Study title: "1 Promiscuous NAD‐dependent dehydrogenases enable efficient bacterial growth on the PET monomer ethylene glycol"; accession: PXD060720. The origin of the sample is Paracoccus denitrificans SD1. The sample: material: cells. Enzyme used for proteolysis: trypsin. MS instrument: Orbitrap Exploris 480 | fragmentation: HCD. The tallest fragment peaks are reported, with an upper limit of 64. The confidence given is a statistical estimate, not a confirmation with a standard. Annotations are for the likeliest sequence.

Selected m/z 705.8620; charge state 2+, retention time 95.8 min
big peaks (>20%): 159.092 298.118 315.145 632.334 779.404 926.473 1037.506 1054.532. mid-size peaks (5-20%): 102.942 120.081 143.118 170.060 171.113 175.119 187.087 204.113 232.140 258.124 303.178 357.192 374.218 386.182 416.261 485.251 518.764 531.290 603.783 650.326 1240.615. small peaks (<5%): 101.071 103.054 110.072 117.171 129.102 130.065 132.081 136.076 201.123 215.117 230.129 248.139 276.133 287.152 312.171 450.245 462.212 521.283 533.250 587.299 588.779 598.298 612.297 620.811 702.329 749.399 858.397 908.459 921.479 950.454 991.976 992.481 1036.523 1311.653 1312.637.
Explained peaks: {"101.071": "immonium Q", "120.081": "immonium F", "143.118": "a2+", "159.092": "immonium W", "171.113": "b2+", "175.119": "y1+", "215.117": "y2-NH3+", "230.129": "internal AW-CO", "232.140": "y2+", "248.139": "internal QF-CO", "258.124": "internal AW", "276.133": "internal QF", "287.152": "internal WQ-CO", "303.178": "y3+", "315.145": "internal WQ", "357.192": "b3+", "386.182": "internal AWQ", "416.261": "y4+", "462.212": "internal WQF", "485.251": "b4+", "518.764": "y9-H2O++", "531.290": "y5+", "533.250": "internal AWQF", "612.297": "y10-NH3++", "620.811": "y10++", "632.334": "y6+", "779.404": "y7+", "908.459": "y8-H2O+", "926.473": "y8+", "1036.523": "y9-H2O+", "1037.506": "y9-NH3+", "1054.532": "y9+", "1240.615": "y10+", "1311.653": "y11+"}
Candidate sequences:
1. VAWQFFTDLAGR, almost certain, 99%
Mods: none
Formula: C67H95N17O17
Calculated mass: 1409.7092 Da
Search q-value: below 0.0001
Protein match: Uncharacterized protein (Pden_0910, A1B0H7)
Protein positions: 264-275
Observed mass: 1409.709 Da
Residues the ladder does not order: none